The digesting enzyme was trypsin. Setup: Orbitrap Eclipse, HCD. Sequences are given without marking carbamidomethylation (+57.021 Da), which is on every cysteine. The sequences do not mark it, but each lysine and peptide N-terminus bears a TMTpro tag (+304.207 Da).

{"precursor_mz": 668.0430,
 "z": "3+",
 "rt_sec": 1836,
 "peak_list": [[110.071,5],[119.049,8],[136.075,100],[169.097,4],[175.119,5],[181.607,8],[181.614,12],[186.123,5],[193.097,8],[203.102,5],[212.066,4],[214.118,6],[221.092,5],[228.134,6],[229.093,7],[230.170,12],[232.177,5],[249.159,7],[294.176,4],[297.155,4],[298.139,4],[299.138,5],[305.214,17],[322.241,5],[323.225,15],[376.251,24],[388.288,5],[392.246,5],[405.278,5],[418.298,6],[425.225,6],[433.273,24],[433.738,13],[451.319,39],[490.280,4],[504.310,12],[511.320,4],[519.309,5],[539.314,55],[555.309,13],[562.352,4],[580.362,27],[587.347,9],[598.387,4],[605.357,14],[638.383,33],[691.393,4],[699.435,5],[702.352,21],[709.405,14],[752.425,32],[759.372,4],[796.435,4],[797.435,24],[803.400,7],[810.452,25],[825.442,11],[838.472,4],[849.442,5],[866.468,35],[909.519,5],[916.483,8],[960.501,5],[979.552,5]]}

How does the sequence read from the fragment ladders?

Taking the precursor at m/z 668.0430 with its charge of 3+, we get a neutral mass of 2001.107 Da.

With water plus a proton (19.018) as the starting point, the y ladder from the C-terminus reads:
y1 451.319: +432.301 = K(+304.21)
y2 580.362: +129.043 = E
y3 709.405: +129.043 = E
y4 810.452: +101.047 = T
y5 909.519: +99.067 = V
The whole peptide (MH+) lies 1092.60 above the last y ion, matching residues left unassigned

b series | from N-terminus | start H+ (1.007):
b1 376.251: +375.244 = A with the terminal +304.21
b2 539.314: +163.063 = Y
b3 638.383: +99.069 = V
b4 752.425: +114.042 = N
b5 866.468: +114.043 = N
b6 979.552: +113.084 = L/I

The complement of y 909.519 lies 114.05 from b 979.552: N

The peptide in the match is AYVNNLNVTEEK, at 2001.103 Da by calculation. The steps do not tell L from I, so the letters chosen there are not shown by the ladders.

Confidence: confident
Assigned peaks: 136.075 [Y immonium], 186.123 [internal VN-CO], 214.118 [internal VN], 228.134 [internal NL], 229.093 [internal NN], 305.214 [whole tag], 376.251 [b1], 451.319 [y1], 511.320 [a2], 539.314 [b2], 562.352 [y2-H2O], 580.362 [y2], 638.383 [b3], 691.393 [y3-H2O], 709.405 [y3], 752.425 [b4], 810.452 [y4], 838.472 [a5], 849.442 [b5-NH3], 866.468 [b5], 909.519 [y5], 979.552 [b6]